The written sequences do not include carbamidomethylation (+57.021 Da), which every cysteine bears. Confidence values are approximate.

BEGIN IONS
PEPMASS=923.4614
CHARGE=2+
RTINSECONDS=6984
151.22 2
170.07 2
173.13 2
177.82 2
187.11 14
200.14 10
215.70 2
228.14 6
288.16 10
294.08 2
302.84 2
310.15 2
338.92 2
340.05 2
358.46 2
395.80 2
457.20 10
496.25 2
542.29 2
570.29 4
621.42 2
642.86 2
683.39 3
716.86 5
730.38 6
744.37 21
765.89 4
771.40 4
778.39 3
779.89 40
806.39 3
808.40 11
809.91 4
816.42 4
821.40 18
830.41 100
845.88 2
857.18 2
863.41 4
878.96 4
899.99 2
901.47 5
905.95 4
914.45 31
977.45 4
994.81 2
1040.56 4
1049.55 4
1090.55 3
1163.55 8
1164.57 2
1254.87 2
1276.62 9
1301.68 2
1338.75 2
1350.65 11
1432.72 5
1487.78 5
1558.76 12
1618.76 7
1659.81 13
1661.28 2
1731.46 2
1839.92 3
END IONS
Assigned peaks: 187.11 y2 | 200.14 a2 | 228.14 b2 | 288.16 y3 | 310.15 int. HAT | 457.20 b4 | 496.25 y5 | 542.29 a5 | 570.29 b5 | 744.37 b12²⁺ | 779.89 b13²⁺ | 806.39 y7 | 809.91 y14²⁺ | 821.40 b14-H2O²⁺ | 830.41 b14²⁺ | 914.45 precursor-H2O²⁺ | 1040.56 b9 | 1163.55 y10 | 1276.62 y11 | 1350.65 b11 | 1558.76 b13 | 1618.76 y14 | 1659.81 b14
Call: NINDLLNKDFYHATPA
Estimated probability: 0.99
Mods: none
Chemical formula: C83H124N22O26
Calculated mass: 1844.9057 Da
Explained intensity: 73%
Cleavages seen: 9 of 15
From protein: Non-selective voltage-gated ion channel 1 (POR1, P04840)
Protein's organism: Saccharomyces cerevisiae
Observed mass: 1844.908 Da
Termini: one end was not made by the enzyme
Order not fixed by the main ion series: N1-I2, N3-D4, N7-D9, F10-Y11, P15-A16

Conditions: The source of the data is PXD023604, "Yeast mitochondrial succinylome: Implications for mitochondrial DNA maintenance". The analysed material came from Saccharomyces cerevisiae. Experimental condition: material: mitochondria (mitoplasts); genotype: wild type; extract: anti-succinyllysine enrichment. Proteins were digested with trypsin. Tandem mass spectra were obtained on LTQ Orbitrap Elite by means of HCD fragmentation.